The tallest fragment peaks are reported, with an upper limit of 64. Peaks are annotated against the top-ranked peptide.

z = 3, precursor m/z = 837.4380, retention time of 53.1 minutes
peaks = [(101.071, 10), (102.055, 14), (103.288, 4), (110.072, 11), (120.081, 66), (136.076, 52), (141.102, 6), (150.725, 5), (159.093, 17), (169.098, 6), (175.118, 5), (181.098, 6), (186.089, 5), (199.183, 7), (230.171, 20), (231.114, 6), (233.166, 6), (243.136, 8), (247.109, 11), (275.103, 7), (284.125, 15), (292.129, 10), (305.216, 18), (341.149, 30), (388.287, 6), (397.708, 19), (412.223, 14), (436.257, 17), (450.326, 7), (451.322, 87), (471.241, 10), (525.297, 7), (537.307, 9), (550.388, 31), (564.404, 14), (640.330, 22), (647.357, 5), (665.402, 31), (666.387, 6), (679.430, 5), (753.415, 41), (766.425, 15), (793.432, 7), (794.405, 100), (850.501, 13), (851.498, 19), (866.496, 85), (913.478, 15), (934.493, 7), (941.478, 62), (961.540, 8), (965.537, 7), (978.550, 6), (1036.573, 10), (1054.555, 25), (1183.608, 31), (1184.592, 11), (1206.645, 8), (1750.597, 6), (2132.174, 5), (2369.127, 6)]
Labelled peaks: b4 = 794.405; y1 = 451.322; imm F = 120.081; b5 = 941.478; imm Y = 136.076; y2 = 550.388; b7 = 1183.608; b6 = 1054.555; y4 = 851.498; tag ion = 305.216; b1 = 436.257; imm W = 159.093; a5 = 913.478; imm E = 102.055; y6 = 1036.573; int(YQ) = 292.129; imm Q = 101.071; b2 = 537.307; int(LE) = 243.136; y5 = 965.537; int(AN) = 186.089; b3-H2O = 647.357
Top hit: (tmtpro)-MTQEFLEYQANWDVK(tmtpro)
ID confidence: confident
Modifications: a TMTpro tag on the N-terminus and a TMTpro tag on K15
Elemental formula: C102[13C]14H174N22[15N]4O33S
Theoretical neutral mass: 2509.2808 Da
Precursor error: +4.5 ppm
Bonds covered: 11 of 14
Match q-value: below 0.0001
Species: Mus musculus
Order not shown by the fragments: Q3-E4, Y8-Q9, W12-D13

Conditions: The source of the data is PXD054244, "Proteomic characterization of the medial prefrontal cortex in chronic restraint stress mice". The sample analysed here came from Mus musculus. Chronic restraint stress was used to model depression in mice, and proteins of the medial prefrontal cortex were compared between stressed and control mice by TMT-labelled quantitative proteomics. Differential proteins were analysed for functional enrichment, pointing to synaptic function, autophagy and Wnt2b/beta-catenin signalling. Recorded for this sample: material: medial prefrontal cortex. Digestion: trypsin. Mass spectrometer: Orbitrap Fusion Lumos.